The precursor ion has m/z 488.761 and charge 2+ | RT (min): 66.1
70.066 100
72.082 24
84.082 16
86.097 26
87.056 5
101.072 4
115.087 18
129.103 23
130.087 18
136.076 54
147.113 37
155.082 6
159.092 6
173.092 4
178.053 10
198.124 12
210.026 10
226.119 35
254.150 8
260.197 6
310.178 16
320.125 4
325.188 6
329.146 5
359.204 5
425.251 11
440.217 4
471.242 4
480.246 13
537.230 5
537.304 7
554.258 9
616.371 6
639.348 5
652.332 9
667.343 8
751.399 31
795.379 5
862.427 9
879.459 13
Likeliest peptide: PQVDNLYK (50%); else PQVDNIYK (50%)
Mass alone cannot separate the I and L versions.
What each peak is under the best match:
147.113  y1
310.178  y2
537.304  y4
652.332  y5
751.399  y6
879.459  y7
226.119  b2
325.188  b3
440.217  b4
554.258  b5
667.343  b6
129.103  y1-H2O
130.087  y1-NH3
862.427  y7-NH3
537.230  b5-NH3
198.124  a2
639.348  a6
480.246  precursor-NH3++
329.146  int(VDN)
70.066  imm P
72.082  imm V
84.082  imm K-NH3
86.097  imm L/I
87.056  imm N
101.072  imm Q
136.076  imm Y

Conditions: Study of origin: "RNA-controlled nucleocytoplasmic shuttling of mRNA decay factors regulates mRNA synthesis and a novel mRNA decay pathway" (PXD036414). Species: Saccharomyces cerevisiae. Recorded for this sample: treatment: anti-FLAG pull-down (bait Xrn1-FLAG); extract: SDS-PAGE in-gel tryptic digest. The peptides result from digestion with trypsin. For these measurements the instrument was Q Exactive and fragmentation was done by HCD.